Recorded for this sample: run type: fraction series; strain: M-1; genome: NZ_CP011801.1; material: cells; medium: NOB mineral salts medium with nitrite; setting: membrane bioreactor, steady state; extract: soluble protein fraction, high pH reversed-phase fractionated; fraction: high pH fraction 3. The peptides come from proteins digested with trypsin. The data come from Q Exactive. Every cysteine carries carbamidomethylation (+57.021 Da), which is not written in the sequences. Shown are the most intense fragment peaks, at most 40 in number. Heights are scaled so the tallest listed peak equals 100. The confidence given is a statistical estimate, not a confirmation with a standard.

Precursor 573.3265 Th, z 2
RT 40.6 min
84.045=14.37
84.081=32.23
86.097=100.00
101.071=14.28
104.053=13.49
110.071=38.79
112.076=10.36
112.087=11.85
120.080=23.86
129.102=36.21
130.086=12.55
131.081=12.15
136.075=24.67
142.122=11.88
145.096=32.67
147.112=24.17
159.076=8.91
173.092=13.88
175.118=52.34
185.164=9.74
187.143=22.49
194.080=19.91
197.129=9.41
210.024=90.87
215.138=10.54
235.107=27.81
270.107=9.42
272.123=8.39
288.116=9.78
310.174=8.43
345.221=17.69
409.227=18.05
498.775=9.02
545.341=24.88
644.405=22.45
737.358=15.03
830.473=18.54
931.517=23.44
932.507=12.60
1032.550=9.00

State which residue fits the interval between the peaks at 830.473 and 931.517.
Spacing 101.044 -> threonine (T), residue mass 101.048.

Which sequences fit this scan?
LTTGEVGTVIR (confidence 99%)

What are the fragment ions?
84.045 immonium E-H2O, 86.097 immonium L/I, 112.087 immonium R-NH3, 175.118 y1, 187.143 a2, 197.129 b2-H2O, 215.138 b2, 270.107 int TGE-H2O, 288.116 int TGE, 545.341 y5, 644.405 y6, 830.473 y8, 931.517 y9

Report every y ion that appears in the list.
y1, y5, y6, y8 and y9.

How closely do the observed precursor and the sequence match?
Error in ppm: -5.9 (calculated m/z 573.3299).

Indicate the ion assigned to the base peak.
It is immonium L/I at m/z 86.097: the immonium ion of leucine or isoleucine.